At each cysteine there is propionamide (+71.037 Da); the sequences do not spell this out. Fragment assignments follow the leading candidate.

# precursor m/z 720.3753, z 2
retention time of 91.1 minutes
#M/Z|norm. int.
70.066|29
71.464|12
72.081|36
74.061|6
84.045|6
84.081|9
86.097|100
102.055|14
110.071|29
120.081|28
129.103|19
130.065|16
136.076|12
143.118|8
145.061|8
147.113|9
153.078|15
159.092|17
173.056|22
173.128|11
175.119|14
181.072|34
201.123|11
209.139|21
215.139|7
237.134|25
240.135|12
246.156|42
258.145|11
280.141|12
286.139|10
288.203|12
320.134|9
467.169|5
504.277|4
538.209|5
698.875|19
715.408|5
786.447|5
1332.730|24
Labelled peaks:
m/z 86.097: immonium L/I
m/z 246.156: y2
m/z 72.081: immonium V
m/z 181.072: b1
m/z 110.071: immonium H
m/z 153.078: a1
m/z 175.119: y1
m/z 280.141: b2
m/z 786.447: y8
m/z 715.408: y7
Candidate sequences:
#1 (carb)-HVGM(ox)AVAGLLADAR	0.40
#2 none of these	0.60
Precursor neutral mass: 1438.736 Da

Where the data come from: The sample comes from Homo sapiens. The sample: strain: SH-SY5Y; material: cell lysate tryptic digest (pooled, untreated cells); treatment: tyrosinase conversion; dose: tyrosinase:peptide 1:1. Protein digestion was performed with trypsin. Spectra from Q Exactive.